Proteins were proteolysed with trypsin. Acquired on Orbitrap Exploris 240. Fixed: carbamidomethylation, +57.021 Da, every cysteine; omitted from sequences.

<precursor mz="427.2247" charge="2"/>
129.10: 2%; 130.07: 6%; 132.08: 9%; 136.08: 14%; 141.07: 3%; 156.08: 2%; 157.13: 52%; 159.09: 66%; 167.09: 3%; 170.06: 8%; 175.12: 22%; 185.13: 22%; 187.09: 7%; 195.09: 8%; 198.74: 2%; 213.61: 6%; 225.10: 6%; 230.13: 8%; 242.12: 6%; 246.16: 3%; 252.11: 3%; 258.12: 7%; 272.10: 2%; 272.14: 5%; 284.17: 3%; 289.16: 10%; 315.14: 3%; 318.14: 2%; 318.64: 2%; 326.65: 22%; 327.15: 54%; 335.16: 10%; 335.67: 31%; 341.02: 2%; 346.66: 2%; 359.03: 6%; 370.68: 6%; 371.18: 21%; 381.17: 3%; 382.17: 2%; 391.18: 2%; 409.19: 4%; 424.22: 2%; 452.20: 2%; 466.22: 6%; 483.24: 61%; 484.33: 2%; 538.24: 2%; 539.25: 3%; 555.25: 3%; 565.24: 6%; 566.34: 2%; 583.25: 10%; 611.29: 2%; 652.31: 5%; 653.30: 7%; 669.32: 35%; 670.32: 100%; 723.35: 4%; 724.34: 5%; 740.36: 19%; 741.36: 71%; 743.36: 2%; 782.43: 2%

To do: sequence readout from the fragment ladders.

With a charge of 2+, the precursor at m/z 427.2247 amounts to 852.435 Da as a neutral molecule.

The y-ion series, read from the C-terminus, with a start of 19.018 (water plus a proton):
y1 175.12: +156.10 = R
y2 289.16: +114.04 = N
y4 483.24: +194.08 = perhaps G + H (order unknown)
y5 669.32: +186.08 = W
y6 740.36: +71.04 = A
Between the last y ion and the whole peptide (MH+): 113.08 = L/I

From these steps alone: LAW(194.08 Da)NR. L = Leu or Ile.

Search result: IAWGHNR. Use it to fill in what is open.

- GH: calculated 194.080, observed 194.08
Total: 852.435 Da calculated, 852.435 Da from the precursor.

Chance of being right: 95%
Annotated peaks: y1+ at 175.12, y2+ at 289.16, y4+ at 483.24, y4++ at 242.12, y5+ at 669.32, y5++ at 335.16, y6+ at 740.36, y6++ at 370.68, b2+ at 185.13, y2-NH3+ at 272.14, y3-NH3+ at 409.19, y4-NH3+ at 466.22, y5-NH3++ at 326.65, a2+ at 157.13, GH-CO internal at 167.09, GH internal at 195.09, AW-CO internal at 230.13, HN internal at 252.11, AW internal at 258.12, AWGH internal at 452.20, imm. W at 159.09